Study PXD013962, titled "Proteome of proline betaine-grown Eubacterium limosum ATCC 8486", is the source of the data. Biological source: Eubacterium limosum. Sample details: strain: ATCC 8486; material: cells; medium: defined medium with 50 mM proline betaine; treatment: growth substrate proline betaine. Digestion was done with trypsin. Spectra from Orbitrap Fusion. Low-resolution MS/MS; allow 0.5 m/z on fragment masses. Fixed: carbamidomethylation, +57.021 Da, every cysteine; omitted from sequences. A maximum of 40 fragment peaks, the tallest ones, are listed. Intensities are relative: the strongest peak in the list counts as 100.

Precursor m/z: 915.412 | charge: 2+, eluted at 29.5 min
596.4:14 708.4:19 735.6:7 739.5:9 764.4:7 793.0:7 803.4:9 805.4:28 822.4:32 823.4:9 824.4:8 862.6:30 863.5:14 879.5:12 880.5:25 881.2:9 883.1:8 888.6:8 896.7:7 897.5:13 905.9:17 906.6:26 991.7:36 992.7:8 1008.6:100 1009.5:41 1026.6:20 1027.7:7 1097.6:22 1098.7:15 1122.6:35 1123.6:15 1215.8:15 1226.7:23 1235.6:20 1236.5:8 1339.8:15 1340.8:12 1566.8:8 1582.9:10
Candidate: GMDYQLNPGDGAFYGPK - 0.90
PTMs: none
Calculated mass: 1828.8090 Da
Share of listed intensity explained: 48%
Cleavages seen: 5 of 16
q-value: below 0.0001
Fragment matches:
596.4 14 unknown
708.4 19 b6
735.6 7 unknown
739.5 9 y7
764.4 7 y14^2
793.0 7 unknown
803.4 9 unknown
805.4 28 b7-NH3
822.4 32 b7
823.4 9 b7+i
824.4 8 unknown
862.6 30 unknown
863.5 14 unknown
879.5 12 unknown
880.5 25 unknown
881.2 9 unknown
883.1 8 unknown
888.6 8 unknown
896.7 7 unknown
897.5 13 unknown
905.9 17 unknown
906.6 26 p-H2O^2
991.7 36 unknown
992.7 8 unknown
1008.6 100 y10
1009.5 41 y10+i
1026.6 20 unknown
1027.7 7 unknown
1097.6 22 unknown
1098.7 15 unknown
1122.6 35 y11
1123.6 15 y11+i
1215.8 15 unknown
1226.7 23 unknown
1235.6 20 y12
1236.5 8 y12+i
1339.8 15 unknown
1340.8 12 unknown
1566.8 8 unknown
1582.9 10 unknown